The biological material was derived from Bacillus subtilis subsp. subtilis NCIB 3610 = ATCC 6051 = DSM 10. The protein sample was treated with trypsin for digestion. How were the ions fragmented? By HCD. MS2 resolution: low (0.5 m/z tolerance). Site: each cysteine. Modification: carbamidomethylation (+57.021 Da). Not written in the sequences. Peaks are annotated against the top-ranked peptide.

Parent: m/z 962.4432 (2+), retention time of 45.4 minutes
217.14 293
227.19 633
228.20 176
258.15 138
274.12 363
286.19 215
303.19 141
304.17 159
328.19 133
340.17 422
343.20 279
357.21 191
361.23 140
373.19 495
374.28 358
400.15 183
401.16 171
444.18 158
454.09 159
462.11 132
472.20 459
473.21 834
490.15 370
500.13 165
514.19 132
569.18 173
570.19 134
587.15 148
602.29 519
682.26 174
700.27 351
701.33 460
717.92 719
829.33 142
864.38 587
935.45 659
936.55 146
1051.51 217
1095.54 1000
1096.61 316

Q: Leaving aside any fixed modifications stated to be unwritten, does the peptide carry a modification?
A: Nope.

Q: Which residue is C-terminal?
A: Arginine (R).

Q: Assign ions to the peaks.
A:
mz,ion
303.19,y2 +QR
473.21,y4 +GL
602.29,y5 +E
701.33,y6 +V
864.38,y7 +Y
935.45,y8 +A
1095.54,y9 +C
717.92,y12²⁺ +PEL
217.14,b2 +TD
304.17,b3 +S
361.23,b4 +G
490.15,b5 +E
587.15,b6 +P
829.33,b8 +EL
343.20,b4-H2O
472.20,b5-H2O
569.18,b6-H2O
462.11,a5
286.19,y2-NH3 or b3-H2O
936.55,y8 M+1
1096.61,y9 M+1

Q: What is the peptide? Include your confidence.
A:
#1 TDSGEPELCAYVEGLQR	0.99

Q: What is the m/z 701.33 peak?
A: m/z 701.33: y6, the last 6 residues (VEGLQR), charge 1+.

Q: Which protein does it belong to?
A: Plipastatin synthase subunit A (ppsA, P39845), residues 892 to 908; the same sequence is also encoded elsewhere (other genes: 2).

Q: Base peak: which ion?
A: The annotation at m/z 1095.54 is y9, which stands for the last 9 residues (CAYVEGLQR), charge 1+.

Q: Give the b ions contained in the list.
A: b2, b3, b4, b5, b6 and b8.